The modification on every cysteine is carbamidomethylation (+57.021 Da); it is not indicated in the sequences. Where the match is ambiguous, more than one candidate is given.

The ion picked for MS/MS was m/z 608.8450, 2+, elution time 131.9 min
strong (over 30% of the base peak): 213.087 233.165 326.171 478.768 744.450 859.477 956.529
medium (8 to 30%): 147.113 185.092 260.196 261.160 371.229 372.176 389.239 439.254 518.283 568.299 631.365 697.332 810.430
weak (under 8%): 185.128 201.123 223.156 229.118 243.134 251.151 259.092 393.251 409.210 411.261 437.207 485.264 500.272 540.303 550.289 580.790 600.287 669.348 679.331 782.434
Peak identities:
ion	m/z
y1 +K	147.11
y2 +L	260.20
y3 +E	389.24
y4 +E	518.28
y5 +L	631.37
y6 +L	744.45
y7 +D	859.48
y8 +P	956.53
y8++	478.77
b2 +FL	261.16
y3-H2O	371.23
y4-H2O	500.27
a2	233.17
internal PD-CO	185.09
internal DL-CO	201.12
internal PD	213.09
internal DL	229.12
internal LE	243.13
internal EE	259.09
internal LPD	326.17
internal LEE	372.18
internal LPDL	439.25
internal LLEE	485.26
internal PDLLE	568.30
Matches:
1. FLPDLLEELK (0.99)
Elemental formula: C58H93N11O17
Monoisotopic mass: 1215.6751 Da
Matched intensity: 88%
Backbone bonds with an ion: 8 of 9
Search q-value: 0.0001
Organism: Bdellovibrio bacteriovorus
Order not fixed by the main ion series: F1-L2

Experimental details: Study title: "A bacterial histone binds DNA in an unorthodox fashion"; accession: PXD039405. Digest: trypsin. The spectra were recorded with HCD fragmentation.